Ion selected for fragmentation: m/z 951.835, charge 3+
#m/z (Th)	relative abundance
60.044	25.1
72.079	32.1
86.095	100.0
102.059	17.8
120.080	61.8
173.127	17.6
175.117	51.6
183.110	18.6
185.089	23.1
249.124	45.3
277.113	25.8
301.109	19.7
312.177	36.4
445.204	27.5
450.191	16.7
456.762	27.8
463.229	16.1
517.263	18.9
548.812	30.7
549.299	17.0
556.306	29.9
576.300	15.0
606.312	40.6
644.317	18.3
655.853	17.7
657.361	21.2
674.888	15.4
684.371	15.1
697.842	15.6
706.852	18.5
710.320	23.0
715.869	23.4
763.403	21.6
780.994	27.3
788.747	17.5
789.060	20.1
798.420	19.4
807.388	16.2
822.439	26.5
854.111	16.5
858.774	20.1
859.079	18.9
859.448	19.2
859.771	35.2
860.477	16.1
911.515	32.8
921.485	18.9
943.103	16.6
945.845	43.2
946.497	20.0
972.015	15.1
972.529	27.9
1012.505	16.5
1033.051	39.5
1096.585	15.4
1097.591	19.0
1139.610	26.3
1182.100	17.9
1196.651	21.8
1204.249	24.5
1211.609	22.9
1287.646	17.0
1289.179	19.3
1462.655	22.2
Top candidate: EFSVLVDRPVGGSSIVDGQIELMLHR - high, 90%
Modified residues: none
Intensity explained: 50%
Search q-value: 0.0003
Order taken from the database: E1-F2, S3-L5, V6-R8, P9-S14, G18-Q19, E21-L22, M23-L24
Peak annotations:
60.04 → immonium S
72.08 → immonium V
86.10 → immonium L/I
120.08 → immonium F
175.12 → y1
249.12 → a2
312.18 → y2
445.20 → b4-H2O
556.31 → y4
576.30 → b5
606.31 → y10 2+
655.85 → y11 2+
657.36 → b6-H2O
706.85 → b14-H2O 2+
715.87 → b14 2+
763.40 → b15-H2O 2+
798.42 → y6
911.52 → y7
945.85 → precursor-H2O 3+
946.50 → b8
972.02 → b19 2+
1096.59 → y9
1097.59 → y9 isotope
1139.61 → y21 2+
1211.61 → y10
1289.18 → y24 2+

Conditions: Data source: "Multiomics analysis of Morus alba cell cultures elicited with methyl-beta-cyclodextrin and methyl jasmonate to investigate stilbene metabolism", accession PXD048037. The sample comes from Morus alba. Protease: trypsin. Measured on 6550 iFunnel Q-TOF LC/MS (CID).